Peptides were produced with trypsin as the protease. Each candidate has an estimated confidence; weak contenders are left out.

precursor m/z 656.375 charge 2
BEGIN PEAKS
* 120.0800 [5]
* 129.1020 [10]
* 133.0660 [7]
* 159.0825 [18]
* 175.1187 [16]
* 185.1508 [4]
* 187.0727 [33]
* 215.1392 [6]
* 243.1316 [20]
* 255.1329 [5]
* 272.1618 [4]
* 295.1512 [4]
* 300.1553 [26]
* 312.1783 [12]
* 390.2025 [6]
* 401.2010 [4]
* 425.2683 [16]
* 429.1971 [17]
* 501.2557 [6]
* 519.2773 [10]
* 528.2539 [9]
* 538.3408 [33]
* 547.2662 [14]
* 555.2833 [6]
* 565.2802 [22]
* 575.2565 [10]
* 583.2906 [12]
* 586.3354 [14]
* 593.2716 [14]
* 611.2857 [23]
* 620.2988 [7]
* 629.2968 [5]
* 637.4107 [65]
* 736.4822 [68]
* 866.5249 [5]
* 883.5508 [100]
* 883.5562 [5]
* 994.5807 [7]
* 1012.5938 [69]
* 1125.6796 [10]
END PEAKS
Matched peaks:
ion	m/z
y1	175.12
y2	312.18
y4	538.34
y5	637.41
y6	736.48
y7	883.55
y8	1012.59
y9	1125.68
b2	187.07
b3	300.16
b4	429.20
y2-17	295.15
y7-17	866.52
y8-18	994.58
a3	272.16
a4	401.20
int LE-28	215.14
int LE	243.13
int LEF	390.20
immonium F	120.08
Peptide call: DALEFVVLLHR 0.99
Molecular formula: C61H98N16O16; Monoisotopic mass: 1310.7347 Da; Share of listed intensity explained: 70%; Bonds covered: 8 of 10; Precursor neutral mass: 1310.735 Da; Order not fixed by the main ion series: D1-A2